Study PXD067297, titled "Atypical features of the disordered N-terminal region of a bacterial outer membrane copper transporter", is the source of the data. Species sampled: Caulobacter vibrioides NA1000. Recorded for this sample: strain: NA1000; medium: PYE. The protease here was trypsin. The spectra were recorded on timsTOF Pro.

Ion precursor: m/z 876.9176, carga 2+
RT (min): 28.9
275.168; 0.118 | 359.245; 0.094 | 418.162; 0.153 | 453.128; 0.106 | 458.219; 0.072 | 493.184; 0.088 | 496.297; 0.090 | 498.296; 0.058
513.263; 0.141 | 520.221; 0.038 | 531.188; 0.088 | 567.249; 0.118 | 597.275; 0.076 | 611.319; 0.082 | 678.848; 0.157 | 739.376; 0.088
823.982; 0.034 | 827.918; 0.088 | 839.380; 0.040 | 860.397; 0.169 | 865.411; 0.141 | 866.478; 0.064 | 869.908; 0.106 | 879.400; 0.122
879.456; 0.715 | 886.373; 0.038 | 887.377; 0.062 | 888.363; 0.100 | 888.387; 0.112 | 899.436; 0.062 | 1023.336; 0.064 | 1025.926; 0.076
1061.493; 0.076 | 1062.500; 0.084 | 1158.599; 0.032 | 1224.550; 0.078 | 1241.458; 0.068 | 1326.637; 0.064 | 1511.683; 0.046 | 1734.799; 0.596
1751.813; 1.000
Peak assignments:
359.245 y3 +ALR
496.297 y4 +H
611.319 y5 +D
1061.493 y9
1224.550 y10 +Y
1511.683 y13 +DAT
1062.500 y9 M+1
Best match: QLDATYYDTADHALR (confidence 90%)
Modifications: none
Monoisotopic mass: 1751.8115 Da
Protein: Triphosphate tunnel metalloenzyme family protein (CCNA_03637, A0A0H3CDM4)
Organism: Caulobacter vibrioides
Stretches of unproven order: Q1-L2, D3-T5, Y7-A10, A13-R15